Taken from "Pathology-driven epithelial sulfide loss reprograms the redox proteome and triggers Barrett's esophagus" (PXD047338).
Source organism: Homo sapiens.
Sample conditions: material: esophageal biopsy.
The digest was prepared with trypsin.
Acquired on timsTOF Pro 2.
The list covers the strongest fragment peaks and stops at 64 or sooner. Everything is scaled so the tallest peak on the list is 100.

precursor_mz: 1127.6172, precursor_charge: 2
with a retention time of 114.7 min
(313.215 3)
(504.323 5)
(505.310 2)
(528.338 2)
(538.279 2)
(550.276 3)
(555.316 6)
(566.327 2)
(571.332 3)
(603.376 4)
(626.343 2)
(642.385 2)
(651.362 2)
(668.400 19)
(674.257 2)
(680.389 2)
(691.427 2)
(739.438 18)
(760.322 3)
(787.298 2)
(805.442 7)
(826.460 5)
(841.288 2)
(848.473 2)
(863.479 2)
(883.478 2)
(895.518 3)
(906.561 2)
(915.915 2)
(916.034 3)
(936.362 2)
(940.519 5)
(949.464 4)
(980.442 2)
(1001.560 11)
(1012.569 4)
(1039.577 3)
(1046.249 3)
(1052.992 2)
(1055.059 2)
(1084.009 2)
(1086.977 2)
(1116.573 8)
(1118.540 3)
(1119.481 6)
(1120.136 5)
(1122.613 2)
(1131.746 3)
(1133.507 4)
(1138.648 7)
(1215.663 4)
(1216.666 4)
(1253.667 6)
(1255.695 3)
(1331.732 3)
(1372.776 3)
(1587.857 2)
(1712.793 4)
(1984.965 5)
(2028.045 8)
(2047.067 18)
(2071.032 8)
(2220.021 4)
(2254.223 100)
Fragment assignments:
* 504.32 = y4
* 603.38 = y5 +V
* 805.44 = y7 +N(deam)S
* 1001.56 = y9 +PV
* 1116.57 = y10 +D
* 1215.66 = y11 +V
* 2028.05 = y20
* 555.32 = b5
* 668.40 = b6 +I
* 739.44 = b7 +A
* 826.46 = b8 +S
* 883.48 = b9 +G
* 940.52 = b10 +G
* 1039.58 = b11 +V
* 1138.65 = b12 +V
* 1253.67 = b13 +D
* 538.28 = b5-NH3
* 651.36 = b6-NH3
* 2254.22 = precursor
* 1216.67 = y11 13C
Candidates, best first: {"LLEAQIASGGVVDPVN(deam)SVFLPK": 0.95}
PTMs: deamidation on N16; Calculated monoisotopic mass: 2253.2256 Da; Bond coverage: 13 of 21